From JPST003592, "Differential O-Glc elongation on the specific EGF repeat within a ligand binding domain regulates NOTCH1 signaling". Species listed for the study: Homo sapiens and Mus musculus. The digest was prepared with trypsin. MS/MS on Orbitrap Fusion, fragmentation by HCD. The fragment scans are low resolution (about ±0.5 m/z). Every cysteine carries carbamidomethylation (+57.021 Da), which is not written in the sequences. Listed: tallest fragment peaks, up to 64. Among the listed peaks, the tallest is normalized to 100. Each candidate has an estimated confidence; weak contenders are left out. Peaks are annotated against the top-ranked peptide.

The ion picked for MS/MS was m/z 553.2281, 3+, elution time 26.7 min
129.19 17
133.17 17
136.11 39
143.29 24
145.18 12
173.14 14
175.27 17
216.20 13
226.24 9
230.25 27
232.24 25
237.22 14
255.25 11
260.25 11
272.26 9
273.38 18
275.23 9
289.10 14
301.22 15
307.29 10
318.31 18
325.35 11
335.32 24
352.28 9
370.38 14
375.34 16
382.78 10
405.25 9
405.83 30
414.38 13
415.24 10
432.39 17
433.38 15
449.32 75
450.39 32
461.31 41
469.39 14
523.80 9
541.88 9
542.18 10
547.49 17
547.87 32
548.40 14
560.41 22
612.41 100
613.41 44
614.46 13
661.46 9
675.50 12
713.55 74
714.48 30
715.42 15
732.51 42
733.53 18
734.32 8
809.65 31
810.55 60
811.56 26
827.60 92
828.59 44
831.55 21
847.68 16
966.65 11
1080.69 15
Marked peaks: y1 175.27, y2 335.32, y3 449.32, y4 612.41, y5 713.55, y6 827.60, y6^2 414.38, b2 173.14, b3 230.25, b4 301.22, b5 461.31, b6 560.41, b7 675.50, b8 732.51, b9 831.55, b11^2 523.80, y2-NH3 318.31, parent-H2O^3 547.49, imm. Y 136.11, y3+i 450.39, y4+i 613.41, y5+i 714.48, b8+i 733.53, y6+i 828.59
Candidate: N(+0.98)GGACVDGVNTYNCR (confidence 98%)
Mods: deamidation on N1
Chemical formula: C64H100N22O26S2
Monoisotopic mass: 1656.6621 Da
Share of listed intensity explained: 57%
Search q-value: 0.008
Neutral mass: 1656.662 Da
Stretches of unproven order: N1-G2